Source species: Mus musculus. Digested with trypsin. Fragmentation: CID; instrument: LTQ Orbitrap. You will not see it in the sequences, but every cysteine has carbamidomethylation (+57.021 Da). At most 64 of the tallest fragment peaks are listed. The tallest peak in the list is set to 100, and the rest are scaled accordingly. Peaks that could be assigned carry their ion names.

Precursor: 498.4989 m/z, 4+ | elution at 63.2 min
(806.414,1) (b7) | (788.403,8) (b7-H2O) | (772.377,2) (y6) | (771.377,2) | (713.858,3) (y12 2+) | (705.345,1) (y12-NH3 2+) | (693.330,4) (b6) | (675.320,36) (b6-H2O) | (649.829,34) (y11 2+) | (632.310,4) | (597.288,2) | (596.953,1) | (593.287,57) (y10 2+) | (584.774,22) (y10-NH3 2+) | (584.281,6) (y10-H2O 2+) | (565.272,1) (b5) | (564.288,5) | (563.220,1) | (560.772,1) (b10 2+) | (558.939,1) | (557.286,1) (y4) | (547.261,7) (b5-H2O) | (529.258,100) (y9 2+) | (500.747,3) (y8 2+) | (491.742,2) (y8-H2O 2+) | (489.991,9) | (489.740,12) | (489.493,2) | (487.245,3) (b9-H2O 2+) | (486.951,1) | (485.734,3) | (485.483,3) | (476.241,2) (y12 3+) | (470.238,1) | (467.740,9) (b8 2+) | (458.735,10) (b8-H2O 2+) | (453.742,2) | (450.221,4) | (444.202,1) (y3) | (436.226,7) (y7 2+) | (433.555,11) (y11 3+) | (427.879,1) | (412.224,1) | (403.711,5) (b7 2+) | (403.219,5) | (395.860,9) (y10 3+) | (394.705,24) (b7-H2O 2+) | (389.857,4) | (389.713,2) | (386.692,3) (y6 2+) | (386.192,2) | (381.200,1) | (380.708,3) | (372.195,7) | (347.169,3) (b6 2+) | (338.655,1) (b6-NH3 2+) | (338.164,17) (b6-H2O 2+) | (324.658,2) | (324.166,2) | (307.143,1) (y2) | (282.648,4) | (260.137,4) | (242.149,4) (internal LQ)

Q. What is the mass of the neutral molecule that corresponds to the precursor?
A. Neutral mass: 1989.966 Da; formula: (m/z − 1.00728) × 4.

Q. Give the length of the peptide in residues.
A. Number of residues: 17.

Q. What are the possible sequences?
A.
1) EQHGLQLQGEVSQLHCK - 99%

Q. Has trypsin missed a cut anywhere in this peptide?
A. It has none.

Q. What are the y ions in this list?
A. y2, y3, y4, y6, y7, y8, y9, y10, y11 and y12.